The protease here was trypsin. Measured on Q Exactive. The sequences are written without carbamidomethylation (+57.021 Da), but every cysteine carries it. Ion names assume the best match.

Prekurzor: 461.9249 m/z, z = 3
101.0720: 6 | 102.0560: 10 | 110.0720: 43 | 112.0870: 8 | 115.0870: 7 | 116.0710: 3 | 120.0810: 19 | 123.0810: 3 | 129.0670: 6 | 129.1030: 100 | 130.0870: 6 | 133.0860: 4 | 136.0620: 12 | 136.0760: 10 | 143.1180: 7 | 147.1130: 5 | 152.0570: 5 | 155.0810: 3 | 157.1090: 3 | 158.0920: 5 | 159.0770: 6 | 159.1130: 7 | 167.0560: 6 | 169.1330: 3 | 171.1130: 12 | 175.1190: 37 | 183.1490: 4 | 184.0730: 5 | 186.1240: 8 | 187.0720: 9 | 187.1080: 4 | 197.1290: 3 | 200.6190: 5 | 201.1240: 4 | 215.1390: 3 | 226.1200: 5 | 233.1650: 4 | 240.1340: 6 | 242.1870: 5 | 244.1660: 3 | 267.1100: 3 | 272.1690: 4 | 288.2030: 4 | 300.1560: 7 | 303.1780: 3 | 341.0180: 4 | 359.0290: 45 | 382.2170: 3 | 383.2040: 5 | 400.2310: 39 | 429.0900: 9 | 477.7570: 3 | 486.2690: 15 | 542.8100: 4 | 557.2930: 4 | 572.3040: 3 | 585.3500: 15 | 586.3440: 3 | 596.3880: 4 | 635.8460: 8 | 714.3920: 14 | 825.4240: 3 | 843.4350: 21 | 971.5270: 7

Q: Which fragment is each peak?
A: 101.07: imm(Q) | 102.06: imm(E) | 112.09: imm(R-NH3) | 143.12: a_2 | 157.11: y_1-H2O | 158.09: y_1-NH3 | 171.11: b_2 | 175.12: y_1 | 200.62: y_3²⁺ | 300.16: b_3 | 303.18: y_2 | 383.20: y_3-NH3 | 400.23: y_3 | 477.76: y_8-NH3²⁺ | 486.27: y_8²⁺ | 542.81: y_9²⁺ | 585.35: y_5 | 635.85: y_11²⁺ | 714.39: y_6 | 825.42: y_7-H2O | 843.44: y_7 | 971.53: y_8

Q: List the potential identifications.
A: LGEIKEEGKPQR
Estimated confidence: 0.99

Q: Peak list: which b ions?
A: b2 and b3.

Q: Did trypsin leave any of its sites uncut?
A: 1; cleavage was missed after K5.

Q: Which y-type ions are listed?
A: y1, y2, y3, y5, y6, y7, y8, y9 and y11.